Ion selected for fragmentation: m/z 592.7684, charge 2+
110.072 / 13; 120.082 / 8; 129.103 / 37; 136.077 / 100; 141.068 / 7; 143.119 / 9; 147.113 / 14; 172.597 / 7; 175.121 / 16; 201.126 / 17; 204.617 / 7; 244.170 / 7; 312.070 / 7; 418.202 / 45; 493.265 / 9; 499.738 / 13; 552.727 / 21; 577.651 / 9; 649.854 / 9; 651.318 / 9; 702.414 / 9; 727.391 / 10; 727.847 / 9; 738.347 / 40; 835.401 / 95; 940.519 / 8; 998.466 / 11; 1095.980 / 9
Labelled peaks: 175.121 (y(1) +R), 651.318 (y(5)), 738.347 (y(6) +S), 835.401 (y(7) +P), 418.202 (y(7)++), 998.466 (y(8) +Y), 499.738 (y(8)++), 120.082 (F immonium), 136.077 (Y immonium)
Putative peptide: ADYPSEAFER
Match confidence: confident, 99%
Modified residues: none; Chemical formula: C52H73N13O19; Explained intensity: 61%; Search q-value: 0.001; Protein match: PpiC domain-containing protein (C3Y92_09945, A0A4P6HQL4)

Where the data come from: The sample: material: cells; genotype: wild type; treatment: electron donor: ethanol; dose: 20 mM; medium: sulfate basal medium with cobalt and vitamin B12; time: mid-exponential phase. Protease used: trypsin. The peptide ions were fragmented by HCD; the mass spectrometer was Orbitrap Exploris 480.